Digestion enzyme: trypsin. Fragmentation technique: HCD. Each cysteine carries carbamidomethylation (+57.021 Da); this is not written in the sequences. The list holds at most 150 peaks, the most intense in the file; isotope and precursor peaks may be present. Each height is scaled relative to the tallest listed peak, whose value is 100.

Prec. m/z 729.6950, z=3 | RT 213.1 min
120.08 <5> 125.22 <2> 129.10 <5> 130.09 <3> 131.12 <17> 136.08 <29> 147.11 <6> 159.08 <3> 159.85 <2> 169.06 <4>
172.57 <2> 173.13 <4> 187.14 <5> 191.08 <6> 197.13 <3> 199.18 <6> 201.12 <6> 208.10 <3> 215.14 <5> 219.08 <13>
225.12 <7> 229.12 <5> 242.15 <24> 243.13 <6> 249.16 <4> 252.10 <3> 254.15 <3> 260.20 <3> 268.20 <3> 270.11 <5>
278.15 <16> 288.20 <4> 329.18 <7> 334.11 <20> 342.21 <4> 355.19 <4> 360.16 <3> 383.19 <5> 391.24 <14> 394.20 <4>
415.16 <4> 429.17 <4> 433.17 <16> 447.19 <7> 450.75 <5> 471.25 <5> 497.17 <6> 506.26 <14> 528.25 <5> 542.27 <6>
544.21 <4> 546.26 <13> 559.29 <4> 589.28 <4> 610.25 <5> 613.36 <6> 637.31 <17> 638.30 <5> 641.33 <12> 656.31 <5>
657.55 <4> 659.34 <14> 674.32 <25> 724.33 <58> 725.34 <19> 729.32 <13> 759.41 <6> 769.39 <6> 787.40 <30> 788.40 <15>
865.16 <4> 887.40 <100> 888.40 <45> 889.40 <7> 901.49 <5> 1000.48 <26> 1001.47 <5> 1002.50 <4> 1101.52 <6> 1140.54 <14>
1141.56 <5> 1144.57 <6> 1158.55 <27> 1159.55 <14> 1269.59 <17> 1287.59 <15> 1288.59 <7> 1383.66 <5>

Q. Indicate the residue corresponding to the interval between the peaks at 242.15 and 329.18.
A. The gap equals 87.03 and corresponds to serine (S), which has a residue mass of 87.03.

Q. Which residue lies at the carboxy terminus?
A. Lysine (K)

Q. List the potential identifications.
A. LQSMVDLLEGTLYSMDLMK
Reliability: 99%

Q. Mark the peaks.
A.
147.11 y1
278.15 y2
391.24 y3
506.26 y4
637.31 y5
724.33 y6
887.40 y7
1000.48 y8
1101.52 y9
1158.55 y10
1287.59 y11
242.15 b2
329.18 b3
559.29 b5
674.32 b6
787.40 b7
129.10 y1-H2O
130.09 y1-NH3
1140.54 y10-H2O
1269.59 y11-H2O
1383.66 y12-NH3
225.12 b2-NH3
542.27 b5-NH3
656.31 b6-H2O
769.39 b7-H2O
159.08 internal-GT
187.14 internal-TL-CO
191.08 internal-SM-CO
197.13 internal-TL-H2O
201.12 internal-DL-CO
215.14 internal-TL
219.08 internal-SM
229.12 internal-DL
243.13 internal-LE
334.11 internal-SMD
360.16 internal-MDL
433.17 internal-SMVD
447.19 internal-SMDL
497.17 internal-YSMD
136.08 immonium Y
725.34 y6 isotope
888.40 y7 isotope
889.40 y7 2nd isotope
1159.55 y10 isotope
1288.59 y11 isotope

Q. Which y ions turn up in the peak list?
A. y1, y2, y3, y4, y5, y6, y7, y8, y9, y10 and y11.